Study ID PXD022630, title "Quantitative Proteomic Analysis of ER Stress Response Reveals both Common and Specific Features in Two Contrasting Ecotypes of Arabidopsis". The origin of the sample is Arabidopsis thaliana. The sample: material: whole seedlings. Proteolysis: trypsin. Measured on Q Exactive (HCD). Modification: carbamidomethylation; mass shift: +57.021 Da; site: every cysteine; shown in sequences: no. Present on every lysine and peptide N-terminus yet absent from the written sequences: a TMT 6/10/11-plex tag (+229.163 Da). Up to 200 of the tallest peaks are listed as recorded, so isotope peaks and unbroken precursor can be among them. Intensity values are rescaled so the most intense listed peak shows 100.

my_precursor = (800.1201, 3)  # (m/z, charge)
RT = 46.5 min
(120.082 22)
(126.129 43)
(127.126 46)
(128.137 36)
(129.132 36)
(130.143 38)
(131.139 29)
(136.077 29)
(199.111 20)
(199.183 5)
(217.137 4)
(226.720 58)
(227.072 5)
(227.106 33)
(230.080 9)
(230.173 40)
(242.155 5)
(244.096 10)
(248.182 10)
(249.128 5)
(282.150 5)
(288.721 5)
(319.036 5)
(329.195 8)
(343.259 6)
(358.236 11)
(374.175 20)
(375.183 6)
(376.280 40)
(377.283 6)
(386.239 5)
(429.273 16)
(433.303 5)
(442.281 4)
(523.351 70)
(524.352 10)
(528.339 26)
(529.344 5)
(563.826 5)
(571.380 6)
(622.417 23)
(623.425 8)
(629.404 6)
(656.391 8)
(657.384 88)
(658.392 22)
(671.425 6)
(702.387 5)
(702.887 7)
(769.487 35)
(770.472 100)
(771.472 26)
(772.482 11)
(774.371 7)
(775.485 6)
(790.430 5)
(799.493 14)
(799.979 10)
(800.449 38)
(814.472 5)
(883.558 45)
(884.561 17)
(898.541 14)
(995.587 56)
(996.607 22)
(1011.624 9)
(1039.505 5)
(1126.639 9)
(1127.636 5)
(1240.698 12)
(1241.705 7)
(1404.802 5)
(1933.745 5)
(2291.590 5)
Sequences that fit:
* QAVELLQDNYPEFVFK: 99%
Calculated mass: 2397.2986 Da | Precursor error: +16.6 ppm | Measured neutral mass: 2397.338 Da | Order not shown by the fragments: none
Peak labels: Imm-F at 120.08; tag reporter at 126.13; tag reporter at 127.13; tag reporter at 128.14; tag reporter at 129.13; tag reporter at 130.14; tag reporter at 131.14; Imm-Y at 136.08; internal PE-CO at 199.11; internal PE at 227.11; internal DN at 230.08; intact tag at 230.17; internal LQ at 242.16; internal QD at 244.10; b1+ at 358.24; internal PEF at 374.18; internal PEF 13C at 375.18; y1+ at 376.28; y1+ 13C at 377.28; b2+ at 429.27; y2+ at 523.35; y2+ 13C at 524.35; b3+ at 528.34; b3+ 13C at 529.34; y3+ at 622.42; y3+ 13C at 623.43; b4+ at 657.38; b4+ 13C at 658.39; y4+ at 769.49; b5+ at 770.47; b5+ 13C at 771.47; b5+ 13C2 at 772.48; b6+ at 883.56; b6+ 13C at 884.56; y5+ at 898.54; y6+ at 995.59; b7+ at 1011.62; b8+ at 1126.64; b8+ 13C at 1127.64; b9+ at 1240.70; b9+ 13C at 1241.71